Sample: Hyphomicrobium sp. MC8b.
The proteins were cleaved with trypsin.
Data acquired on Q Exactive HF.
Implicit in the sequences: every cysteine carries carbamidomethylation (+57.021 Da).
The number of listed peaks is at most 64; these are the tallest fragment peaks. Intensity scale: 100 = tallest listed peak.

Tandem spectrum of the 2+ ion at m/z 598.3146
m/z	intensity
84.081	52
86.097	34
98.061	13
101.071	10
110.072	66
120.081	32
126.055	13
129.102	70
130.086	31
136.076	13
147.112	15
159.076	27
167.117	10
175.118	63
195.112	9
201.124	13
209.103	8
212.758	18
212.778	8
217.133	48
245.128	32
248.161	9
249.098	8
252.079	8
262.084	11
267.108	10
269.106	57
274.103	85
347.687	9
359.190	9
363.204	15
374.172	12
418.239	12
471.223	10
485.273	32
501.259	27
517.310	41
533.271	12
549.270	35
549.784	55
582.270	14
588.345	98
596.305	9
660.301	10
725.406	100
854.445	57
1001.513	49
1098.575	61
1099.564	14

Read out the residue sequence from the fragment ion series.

The precursor has m/z 598.3146 and charge 2+, which gives a neutral mass of 1194.615 Da.

y ions read from the C-terminal end; the starting point is water plus a proton (19.018):
y1 175.118: +156.100 = R
y(n) 418.239: +243.121 = possibly D + K, or R + S
y(n) 517.310: +99.071 = V
y(n) 588.345: +71.035 = A
y(n) 725.406: +137.061 = H
y(n) 854.445: +129.039 = E
y(n) 1001.513: +147.068 = F
y(n) 1098.575: +97.062 = P
Difference between MH+ and the last y ion: 97.05 = P

Starting from a proton (1.007), the b series reads from the N-terminus:
b2 195.112: +194.105 = a mass that would fit P + P
b4 471.223: +276.111 = possibly E + F

So far the sequence reads PPFEHAV<gap 243.121>R, with masses in place of the unread parts.

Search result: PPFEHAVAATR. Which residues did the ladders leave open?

AAT weighs 243.122, for the gap of 243.121.
Its calculated mass is 1194.615 Da, and the precursor gives 1194.615.

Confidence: confident
Fragment ions:
immonium H 110.072
immonium F 120.081
a2 167.117
y1 175.118
b2 195.112
internal-HA 209.103
internal-PF-CO 217.133
internal-PF 245.128
internal-EH-H2O 249.098
internal-EH 267.108
y7++ 363.204
internal-PFE 374.172
y4 418.239
b4 471.223
y9++ 501.259
y5 517.310
y10++ 549.784
internal-PFEHA 582.270
y6 588.345
y7 725.406
y8 854.445
y9 1001.513
y10 1098.575